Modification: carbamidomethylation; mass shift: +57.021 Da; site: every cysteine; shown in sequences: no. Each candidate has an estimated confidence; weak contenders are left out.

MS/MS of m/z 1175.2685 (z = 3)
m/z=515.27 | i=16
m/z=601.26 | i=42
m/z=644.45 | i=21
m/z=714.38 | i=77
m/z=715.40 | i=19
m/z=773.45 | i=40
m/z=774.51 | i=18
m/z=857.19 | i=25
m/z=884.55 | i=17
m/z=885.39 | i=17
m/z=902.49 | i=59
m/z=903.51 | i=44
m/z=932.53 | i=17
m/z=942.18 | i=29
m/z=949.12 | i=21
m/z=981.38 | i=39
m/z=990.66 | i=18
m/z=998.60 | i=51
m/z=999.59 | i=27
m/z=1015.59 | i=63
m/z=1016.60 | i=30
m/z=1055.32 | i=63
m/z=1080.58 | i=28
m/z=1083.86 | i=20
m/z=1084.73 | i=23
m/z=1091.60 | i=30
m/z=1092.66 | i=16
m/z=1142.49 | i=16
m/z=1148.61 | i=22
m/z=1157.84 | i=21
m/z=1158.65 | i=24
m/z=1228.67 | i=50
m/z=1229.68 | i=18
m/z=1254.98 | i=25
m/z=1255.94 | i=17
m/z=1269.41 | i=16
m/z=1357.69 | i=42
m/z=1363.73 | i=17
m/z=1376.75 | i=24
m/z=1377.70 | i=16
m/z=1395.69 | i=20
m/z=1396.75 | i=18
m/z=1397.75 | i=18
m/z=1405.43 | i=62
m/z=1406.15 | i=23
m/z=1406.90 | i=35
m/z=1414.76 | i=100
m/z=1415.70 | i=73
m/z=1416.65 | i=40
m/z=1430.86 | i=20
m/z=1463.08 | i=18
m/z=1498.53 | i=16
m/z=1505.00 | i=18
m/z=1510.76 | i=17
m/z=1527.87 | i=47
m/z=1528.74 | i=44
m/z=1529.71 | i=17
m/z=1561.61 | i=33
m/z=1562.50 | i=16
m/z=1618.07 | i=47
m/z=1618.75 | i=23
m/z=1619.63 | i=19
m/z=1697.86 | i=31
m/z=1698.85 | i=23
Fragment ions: y12 (1414.76), b6 (714.38), y12 13C (1415.70), b20(2+) (1055.32), y8 (1015.59), y26(2+) (1405.43), y7 (902.49), b19(2+) (998.60), y10 (1228.67), y13 (1527.87), b30(2+) (1618.07), y7 13C (903.51), y13 13C (1528.74), b5 (601.26), y11 (1357.69), y6 (773.45), b9 (981.38), b29(2+) (1561.61), y15 (1697.86), y8 13C (1016.60), b18(2+) (942.18), b10 (1080.58), b24(2+) (1254.98), b16(2+) (857.19), y15 13C (1698.85), y5 (644.45), b21(2+) (1083.86), b6 13C (715.40), y12-NH3 (1397.75), b28(2+) (1505.00), y10 13C (1229.68), y6 13C (774.51), y7-H2O (884.55), y4 (515.27)
Sequence: VRDDDIPGLVM(ox)DGVVDLGIIGENVLEEELLNR at M+1 (strong)
Calculated monoisotopic mass: 3521.7923 Da
Backbone bonds with an ion: 18 of 31
Observed mass: 3522.784 Da (M+1 peak)
Order not shown by the fragments: V1-D5, P7-L9, M11-D16, N23-V24, N31-R32

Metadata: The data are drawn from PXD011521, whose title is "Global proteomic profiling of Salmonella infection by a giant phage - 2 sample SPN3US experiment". Proteolysis: trypsin. The instrument in this experiment was LTQ Orbitrap Velos. Fragment m/z values are accurate only to about 0.5.